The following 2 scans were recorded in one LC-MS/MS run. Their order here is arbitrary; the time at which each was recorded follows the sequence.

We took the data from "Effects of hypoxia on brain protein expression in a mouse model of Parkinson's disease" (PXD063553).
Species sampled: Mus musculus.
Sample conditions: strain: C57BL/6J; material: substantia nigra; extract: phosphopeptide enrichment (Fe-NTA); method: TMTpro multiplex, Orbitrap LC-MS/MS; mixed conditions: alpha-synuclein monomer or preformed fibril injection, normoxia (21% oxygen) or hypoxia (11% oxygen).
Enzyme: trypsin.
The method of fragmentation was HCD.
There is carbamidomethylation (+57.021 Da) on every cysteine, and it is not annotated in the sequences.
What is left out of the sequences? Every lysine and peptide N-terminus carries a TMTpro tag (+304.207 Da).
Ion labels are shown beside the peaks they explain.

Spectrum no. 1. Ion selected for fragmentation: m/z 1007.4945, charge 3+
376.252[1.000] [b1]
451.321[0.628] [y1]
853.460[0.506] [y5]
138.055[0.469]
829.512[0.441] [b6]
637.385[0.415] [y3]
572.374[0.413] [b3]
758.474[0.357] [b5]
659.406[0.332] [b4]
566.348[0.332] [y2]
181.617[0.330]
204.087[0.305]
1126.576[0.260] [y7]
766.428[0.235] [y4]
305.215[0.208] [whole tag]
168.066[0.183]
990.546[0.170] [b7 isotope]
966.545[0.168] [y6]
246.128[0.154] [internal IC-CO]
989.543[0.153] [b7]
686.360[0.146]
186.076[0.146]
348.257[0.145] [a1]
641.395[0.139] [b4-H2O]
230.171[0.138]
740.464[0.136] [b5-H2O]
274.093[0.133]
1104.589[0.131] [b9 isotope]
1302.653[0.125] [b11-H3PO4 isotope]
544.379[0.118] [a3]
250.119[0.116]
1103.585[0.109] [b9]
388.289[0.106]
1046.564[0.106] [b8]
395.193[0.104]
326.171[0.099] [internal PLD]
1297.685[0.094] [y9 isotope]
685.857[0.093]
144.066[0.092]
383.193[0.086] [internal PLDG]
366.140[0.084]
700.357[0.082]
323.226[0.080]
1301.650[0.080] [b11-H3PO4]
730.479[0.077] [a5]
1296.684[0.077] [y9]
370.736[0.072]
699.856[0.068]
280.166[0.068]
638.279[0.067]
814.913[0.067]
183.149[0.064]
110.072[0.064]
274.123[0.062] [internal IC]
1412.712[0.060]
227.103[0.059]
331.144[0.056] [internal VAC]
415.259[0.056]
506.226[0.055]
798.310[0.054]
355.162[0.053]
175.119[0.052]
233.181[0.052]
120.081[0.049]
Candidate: APVSVACGGES[Phospho]PLDGICLSEADK - near certain
Eluted at 77.7 min

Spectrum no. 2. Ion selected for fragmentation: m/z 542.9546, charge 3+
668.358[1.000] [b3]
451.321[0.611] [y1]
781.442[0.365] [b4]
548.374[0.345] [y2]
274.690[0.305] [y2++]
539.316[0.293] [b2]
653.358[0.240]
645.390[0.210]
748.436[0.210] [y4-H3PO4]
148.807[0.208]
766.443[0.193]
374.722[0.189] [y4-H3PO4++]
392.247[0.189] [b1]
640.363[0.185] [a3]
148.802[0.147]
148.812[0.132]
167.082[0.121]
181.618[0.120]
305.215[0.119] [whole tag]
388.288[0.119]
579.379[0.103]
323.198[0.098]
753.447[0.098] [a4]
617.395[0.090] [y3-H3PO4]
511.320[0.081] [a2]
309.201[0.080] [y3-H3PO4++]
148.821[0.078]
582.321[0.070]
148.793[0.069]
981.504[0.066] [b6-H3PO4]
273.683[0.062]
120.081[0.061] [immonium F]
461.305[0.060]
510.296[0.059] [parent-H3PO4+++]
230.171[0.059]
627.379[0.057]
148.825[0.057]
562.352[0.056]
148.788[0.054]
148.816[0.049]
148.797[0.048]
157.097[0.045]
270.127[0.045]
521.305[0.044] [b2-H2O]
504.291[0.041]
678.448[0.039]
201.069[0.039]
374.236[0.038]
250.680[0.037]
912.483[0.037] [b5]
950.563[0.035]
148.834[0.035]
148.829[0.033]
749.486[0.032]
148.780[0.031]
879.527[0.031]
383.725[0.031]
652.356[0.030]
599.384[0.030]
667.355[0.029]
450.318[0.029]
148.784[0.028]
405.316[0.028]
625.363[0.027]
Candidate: SFELMS[Phospho]PK - near certain
Likely co-fragmented peptide: YNALLAVQK (3+), giving y2 579.38, b2 582.32, b3 653.36, y3 678.45, y4 749.49, b4 766.44, b5 879.53, b6 950.56
Eluted at 64.8 min